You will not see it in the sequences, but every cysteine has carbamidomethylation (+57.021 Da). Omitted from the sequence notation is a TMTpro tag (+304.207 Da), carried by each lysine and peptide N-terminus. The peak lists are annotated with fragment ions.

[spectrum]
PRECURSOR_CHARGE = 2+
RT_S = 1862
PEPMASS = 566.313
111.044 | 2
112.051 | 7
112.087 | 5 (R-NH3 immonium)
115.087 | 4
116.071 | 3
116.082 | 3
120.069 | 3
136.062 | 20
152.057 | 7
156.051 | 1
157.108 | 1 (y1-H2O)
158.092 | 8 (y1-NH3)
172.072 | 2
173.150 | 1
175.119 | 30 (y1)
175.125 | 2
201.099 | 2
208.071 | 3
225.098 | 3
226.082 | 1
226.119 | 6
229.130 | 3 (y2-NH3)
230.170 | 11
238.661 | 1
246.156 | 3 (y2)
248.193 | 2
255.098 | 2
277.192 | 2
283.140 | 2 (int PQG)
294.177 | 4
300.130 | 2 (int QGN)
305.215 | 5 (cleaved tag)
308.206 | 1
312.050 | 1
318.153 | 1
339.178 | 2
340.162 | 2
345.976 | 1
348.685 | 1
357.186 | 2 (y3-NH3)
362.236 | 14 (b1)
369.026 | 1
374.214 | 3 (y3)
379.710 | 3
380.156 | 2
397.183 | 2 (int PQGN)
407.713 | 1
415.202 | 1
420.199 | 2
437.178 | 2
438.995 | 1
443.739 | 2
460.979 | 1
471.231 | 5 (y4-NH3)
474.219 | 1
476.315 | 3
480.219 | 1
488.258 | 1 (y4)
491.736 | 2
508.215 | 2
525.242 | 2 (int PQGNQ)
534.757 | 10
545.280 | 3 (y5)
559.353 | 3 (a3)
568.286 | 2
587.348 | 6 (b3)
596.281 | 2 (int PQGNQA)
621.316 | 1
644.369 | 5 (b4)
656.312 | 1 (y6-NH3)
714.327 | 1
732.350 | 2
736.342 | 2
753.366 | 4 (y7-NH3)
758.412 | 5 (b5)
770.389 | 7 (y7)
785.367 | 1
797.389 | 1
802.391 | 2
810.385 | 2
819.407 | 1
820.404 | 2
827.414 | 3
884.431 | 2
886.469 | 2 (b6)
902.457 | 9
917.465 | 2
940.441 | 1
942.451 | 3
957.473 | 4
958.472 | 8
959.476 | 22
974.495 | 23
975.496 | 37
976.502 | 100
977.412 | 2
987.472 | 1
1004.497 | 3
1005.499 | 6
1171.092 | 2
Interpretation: GPQGNQAR, almost certain
Modifications: only the fixed ones; Elemental formula: C40[13C]7H79N15[15N]2O15; Share of listed intensity explained: 25%; Cleavages seen: 6 of 7; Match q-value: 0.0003; From protein: Autophagy-related protein 2 homolog B (ATG2B, Q96BY7); Protein positions: 656-663; Observed mass: 1130.611 Da; Stretches of unproven order: P2-Q3

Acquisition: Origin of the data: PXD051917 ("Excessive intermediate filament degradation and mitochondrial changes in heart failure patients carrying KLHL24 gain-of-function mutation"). Organism: Homo sapiens. Digestion of the proteins employed trypsin. Instrument = Orbitrap Exploris 480; fragmentation = HCD.